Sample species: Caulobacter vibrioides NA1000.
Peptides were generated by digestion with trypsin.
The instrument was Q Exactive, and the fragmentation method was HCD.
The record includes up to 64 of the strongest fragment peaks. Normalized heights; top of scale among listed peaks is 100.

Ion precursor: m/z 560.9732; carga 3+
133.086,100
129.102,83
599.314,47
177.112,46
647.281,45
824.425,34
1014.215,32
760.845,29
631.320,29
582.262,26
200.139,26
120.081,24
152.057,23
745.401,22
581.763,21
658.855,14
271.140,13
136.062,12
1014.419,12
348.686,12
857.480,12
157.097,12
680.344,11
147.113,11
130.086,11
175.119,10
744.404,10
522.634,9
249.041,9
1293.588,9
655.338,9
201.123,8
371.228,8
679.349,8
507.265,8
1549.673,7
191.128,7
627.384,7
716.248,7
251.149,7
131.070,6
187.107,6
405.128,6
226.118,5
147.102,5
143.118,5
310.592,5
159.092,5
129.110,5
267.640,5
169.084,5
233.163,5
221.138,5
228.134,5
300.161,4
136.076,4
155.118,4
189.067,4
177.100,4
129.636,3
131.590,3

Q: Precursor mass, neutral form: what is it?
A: It is 1679.898 Da, since (m/z − 1.00728) × 3 gives that value.

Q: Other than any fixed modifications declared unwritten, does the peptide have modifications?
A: No.

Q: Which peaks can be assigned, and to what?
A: 147.113 (y1+ +K), 631.320 (y5+), 744.404 (y6+ +I), 857.480 (y7+ +I), 522.634 (y13+++), 599.314 (b5+), 300.161 (b5++), 348.686 (b6++ +P), 824.425 (b7+ +Q), 658.855 (b11++), 129.102 (y1-H2O+), 130.086 (y1-NH3+), 177.100 (b3-H2O++), 187.107 (a2+), 120.081 (imm. F)

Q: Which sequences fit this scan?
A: DVRDLPQIIHEAFK [confident]